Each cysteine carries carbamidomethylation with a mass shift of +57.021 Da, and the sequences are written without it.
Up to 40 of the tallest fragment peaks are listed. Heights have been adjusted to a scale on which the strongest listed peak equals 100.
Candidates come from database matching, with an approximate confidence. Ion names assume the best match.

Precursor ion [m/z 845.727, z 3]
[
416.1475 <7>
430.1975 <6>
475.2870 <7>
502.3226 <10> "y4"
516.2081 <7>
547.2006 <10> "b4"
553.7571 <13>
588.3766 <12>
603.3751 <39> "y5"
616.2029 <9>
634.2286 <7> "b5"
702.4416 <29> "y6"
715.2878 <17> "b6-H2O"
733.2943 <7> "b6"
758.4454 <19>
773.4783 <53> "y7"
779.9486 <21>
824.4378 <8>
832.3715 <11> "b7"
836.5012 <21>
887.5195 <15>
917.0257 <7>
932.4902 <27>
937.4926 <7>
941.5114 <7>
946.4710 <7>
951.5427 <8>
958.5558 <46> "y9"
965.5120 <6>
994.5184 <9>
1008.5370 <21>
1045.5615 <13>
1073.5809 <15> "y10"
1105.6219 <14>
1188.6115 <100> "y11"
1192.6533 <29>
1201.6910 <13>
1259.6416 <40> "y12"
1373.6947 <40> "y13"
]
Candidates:
  NMDWSVVDSQNADDNAAVTLELK (prob. 98%)
PTMs: none; Calculated monoisotopic mass: 2534.1595 Da; Share of listed intensity explained: 58%; Residues whose order the peaks leave open: N1-W4, D8-Q10, N15-A16, L20-K23

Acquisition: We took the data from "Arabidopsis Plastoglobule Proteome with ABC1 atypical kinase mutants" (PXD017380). In terms of species, the sample is from Arabidopsis thaliana. Conditions of this sample: strain: Col-0; time: 2.5 weeks growth; medium: soil, 16 hour photoperiod. Protein digestion was performed with trypsin. Instrument | Q Exactive.